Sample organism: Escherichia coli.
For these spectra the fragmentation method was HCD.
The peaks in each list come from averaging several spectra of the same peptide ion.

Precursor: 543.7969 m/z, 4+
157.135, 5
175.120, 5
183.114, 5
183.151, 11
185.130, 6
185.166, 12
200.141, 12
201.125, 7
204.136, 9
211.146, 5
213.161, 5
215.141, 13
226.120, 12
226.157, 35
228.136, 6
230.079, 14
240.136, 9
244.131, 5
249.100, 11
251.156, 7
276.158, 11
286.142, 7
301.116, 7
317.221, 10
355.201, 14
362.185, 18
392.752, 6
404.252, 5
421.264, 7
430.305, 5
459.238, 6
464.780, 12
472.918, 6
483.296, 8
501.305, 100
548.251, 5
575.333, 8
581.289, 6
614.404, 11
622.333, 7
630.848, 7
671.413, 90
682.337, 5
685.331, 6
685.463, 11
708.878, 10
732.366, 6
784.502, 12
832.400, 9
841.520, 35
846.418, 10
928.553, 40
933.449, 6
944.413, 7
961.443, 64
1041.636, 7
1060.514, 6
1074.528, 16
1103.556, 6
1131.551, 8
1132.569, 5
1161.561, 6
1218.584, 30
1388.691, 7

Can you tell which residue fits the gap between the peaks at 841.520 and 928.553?
A residue mass of 87.032, that of serine (S), matches the observed gap of 87.033.

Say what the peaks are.
y2 276.158
y3 404.252
y4 501.305
y4++ 251.156
y6 671.413
y7 784.502
y7++ 392.752
y8 841.520
y8++ 421.264
y9 928.553
y9++ 464.780
y10 1041.636
b3 286.142
b10 1131.551
b13 1388.691
y4-H2O 483.296
a10 1103.556
internal AL-CO 157.135
internal LS-H2O 183.114
internal LP-CO 183.151
internal AL 185.130
internal LS 201.125
internal LP 211.146
internal PK 226.157
internal GIG 228.136
internal DN 230.079
internal DNA 301.116
internal PKE 355.201
internal RDFE 548.251
b10 13C 1132.569

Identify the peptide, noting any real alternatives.
#1 AVDNALRDFELSGIGLPKEK, 0.99

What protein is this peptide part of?
Oligopeptidase A (prlC, P27298), residues 129 to 148.

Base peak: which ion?
That's y4 at m/z 501.305, in other words the last 4 residues (PKEK), charge 1+.